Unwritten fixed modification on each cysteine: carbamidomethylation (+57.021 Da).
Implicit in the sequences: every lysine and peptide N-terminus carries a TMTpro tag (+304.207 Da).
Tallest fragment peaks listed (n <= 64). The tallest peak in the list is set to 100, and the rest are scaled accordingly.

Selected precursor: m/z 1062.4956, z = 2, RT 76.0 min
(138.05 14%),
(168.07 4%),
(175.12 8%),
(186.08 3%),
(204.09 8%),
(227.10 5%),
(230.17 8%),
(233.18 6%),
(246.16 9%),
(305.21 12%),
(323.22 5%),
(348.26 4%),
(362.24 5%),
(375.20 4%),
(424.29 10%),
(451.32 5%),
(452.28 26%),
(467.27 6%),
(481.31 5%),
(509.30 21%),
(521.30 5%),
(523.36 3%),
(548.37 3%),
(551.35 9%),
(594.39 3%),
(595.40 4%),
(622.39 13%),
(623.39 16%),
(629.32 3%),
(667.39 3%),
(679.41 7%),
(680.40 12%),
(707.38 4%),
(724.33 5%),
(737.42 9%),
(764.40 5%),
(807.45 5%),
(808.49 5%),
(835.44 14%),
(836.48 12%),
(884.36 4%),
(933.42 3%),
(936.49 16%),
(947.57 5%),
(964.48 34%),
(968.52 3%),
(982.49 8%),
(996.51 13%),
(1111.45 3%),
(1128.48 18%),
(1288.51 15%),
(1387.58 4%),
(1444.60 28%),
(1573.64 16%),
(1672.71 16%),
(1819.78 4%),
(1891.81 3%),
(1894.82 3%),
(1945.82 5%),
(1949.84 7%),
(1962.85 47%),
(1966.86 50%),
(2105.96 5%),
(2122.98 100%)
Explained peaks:
- 175.12: y1+ +R
- 246.16: y2+ +A
- 375.20: y3+ +E
- 724.33: y6+ +GYE
- 884.36: y7+ +C
- 1128.48: y9+ +PF
- 1288.51: y10+ +C
- 1387.58: y11+ +V
- 1444.60: y12+ +G
- 1573.64: y13+ +E
- 1672.71: y14+ +V
- 452.28: b1+ +F
- 551.35: b2+ +V
- 680.40: b3+ +E
- 737.42: b4+ +G
- 836.48: b5+ +V
- 996.51: b6+ +C
- 1111.45: y9-NH3+
- 424.29: a1+
- 523.36: a2+
- 808.49: a5+
- 968.52: a6+
- 305.21: whole tag
Candidate: FVEGVCPFCGYEEAR (confident, 99%)
PTMs: only the fixed ones
Mass error: -0.5 ppm
Explained intensity: 34%
Species: Rattus norvegicus
Precursor neutral mass: 2122.977 Da

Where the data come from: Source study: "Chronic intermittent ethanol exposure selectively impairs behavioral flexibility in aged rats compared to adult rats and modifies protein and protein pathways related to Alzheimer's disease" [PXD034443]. The origin of the sample is Rattus norvegicus. Experimental condition: material: hippocampus; time: aged (70 weeks old at start); tmt mix: ethanol gavage and water gavage rats; fraction: 24. Peptides were produced with trypsin as the protease. Instrument | Q Exactive HF.